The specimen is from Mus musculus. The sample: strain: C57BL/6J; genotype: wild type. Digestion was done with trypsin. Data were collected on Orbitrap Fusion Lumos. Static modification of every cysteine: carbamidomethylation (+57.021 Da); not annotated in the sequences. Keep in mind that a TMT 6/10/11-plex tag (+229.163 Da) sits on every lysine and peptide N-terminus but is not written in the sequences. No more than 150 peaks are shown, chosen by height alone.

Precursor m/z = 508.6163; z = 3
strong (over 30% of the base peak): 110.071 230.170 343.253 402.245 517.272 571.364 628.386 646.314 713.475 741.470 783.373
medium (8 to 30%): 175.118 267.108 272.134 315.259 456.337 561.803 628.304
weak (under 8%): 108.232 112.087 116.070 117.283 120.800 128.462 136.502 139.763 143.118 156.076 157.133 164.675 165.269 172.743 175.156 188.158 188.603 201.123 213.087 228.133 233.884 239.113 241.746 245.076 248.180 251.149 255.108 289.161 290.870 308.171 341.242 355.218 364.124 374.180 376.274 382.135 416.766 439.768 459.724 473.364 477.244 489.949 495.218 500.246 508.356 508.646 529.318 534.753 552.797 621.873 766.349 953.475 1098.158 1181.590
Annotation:
y1 +R: 175.118
y2 +N: 289.161
y3 +L: 402.245
y4 +D: 517.272
y5 +E: 646.314
y6 +H: 783.373
y8 +GL: 953.475
y8^2: 477.244
y9^2 +D: 534.753
y10 +L: 1181.590
b1 +L: 343.253
b2 +L: 456.337
b3 +D: 571.364
b4 +G: 628.386
b5 +L: 741.470
b6^2 +H: 439.768
b8^2 +ED: 561.803
y2-NH3: 272.134
y4-NH3: 500.246
y5-H2O: 628.304
y6-NH3: 766.349
b8-H2O^2: 552.797
a1: 315.259
a5: 713.475
LN internal: 228.133
HE-CO internal: 239.113
ED internal: 245.076
LH internal: 251.149
HE internal: 267.108
GLH internal: 308.171
HED-H2O internal: 364.124
HED internal: 382.135
LHED internal: 495.218
imm H: 110.071
imm R-NH3: 112.087
tag ion: 230.170
Sequence: LLDGLHEDLNR
Match confidence: toss-up
Also possible: ILDGLHEDLNR, toss-up
Precursor neutral mass: 1522.827 Da